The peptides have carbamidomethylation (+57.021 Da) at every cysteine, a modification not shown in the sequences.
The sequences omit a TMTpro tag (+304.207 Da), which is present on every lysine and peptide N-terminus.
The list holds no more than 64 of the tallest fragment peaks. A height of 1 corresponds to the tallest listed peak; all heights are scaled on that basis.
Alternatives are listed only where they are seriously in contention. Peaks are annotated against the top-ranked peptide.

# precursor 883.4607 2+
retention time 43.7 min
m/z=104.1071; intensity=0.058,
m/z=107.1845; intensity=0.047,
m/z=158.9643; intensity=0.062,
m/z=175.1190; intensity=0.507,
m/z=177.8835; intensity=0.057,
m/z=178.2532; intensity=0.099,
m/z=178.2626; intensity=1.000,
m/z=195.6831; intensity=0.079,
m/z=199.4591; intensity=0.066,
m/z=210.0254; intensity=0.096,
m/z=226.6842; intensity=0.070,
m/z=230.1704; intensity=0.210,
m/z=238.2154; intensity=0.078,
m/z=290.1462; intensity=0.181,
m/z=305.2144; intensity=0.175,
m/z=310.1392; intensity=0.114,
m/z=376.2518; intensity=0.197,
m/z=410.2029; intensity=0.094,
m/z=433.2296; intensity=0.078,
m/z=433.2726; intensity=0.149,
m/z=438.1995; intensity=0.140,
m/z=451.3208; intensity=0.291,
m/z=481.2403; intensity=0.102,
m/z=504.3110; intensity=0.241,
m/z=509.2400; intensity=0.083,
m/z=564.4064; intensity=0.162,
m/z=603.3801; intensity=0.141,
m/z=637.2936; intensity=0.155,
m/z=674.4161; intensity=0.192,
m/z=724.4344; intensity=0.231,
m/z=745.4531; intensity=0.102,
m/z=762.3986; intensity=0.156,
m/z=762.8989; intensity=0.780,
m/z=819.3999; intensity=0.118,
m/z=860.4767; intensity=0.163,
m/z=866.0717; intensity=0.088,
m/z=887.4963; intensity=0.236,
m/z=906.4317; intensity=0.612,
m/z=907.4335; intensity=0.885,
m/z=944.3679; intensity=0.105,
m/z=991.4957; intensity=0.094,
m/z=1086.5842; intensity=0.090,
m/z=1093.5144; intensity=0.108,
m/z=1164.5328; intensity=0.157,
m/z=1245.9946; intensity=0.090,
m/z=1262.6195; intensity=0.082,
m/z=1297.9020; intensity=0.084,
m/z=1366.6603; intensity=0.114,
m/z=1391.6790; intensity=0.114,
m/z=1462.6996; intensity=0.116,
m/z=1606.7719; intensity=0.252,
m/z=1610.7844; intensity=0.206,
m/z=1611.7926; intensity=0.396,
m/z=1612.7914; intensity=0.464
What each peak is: 906.4317 is y(8); 175.1190 is y(1); 504.3110 is b(3); 376.2518 is b(1); 674.4161 is b(5); 290.1462 is y(2); 305.2144 is tag ion; 860.4767 is b(7); 433.2726 is b(2); 603.3801 is b(4); 819.3999 is y(7); 745.4531 is b(6); 410.2029 is y(7) 2+
Hits: {"AGAVAADSPGFVEDR": "99%"}
Mods: only the fixed ones
Theoretical neutral mass: 1764.8967 Da
Error: +5.7 ppm
Share of listed intensity explained: 27%
Bonds covered: 10 of 14
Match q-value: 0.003
Species: Mus musculus
Measured neutral mass: 1764.907 Da
Peptide ends: one end was not made by the enzyme

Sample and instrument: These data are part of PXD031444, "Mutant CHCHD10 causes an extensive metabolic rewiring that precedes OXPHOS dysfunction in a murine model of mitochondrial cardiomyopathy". Source species: Mus musculus. Sample conditions: material: heart. Peptides were generated by digestion with trypsin. Peptides were fragmented with HCD and the spectra were recorded on Orbitrap Fusion Lumos.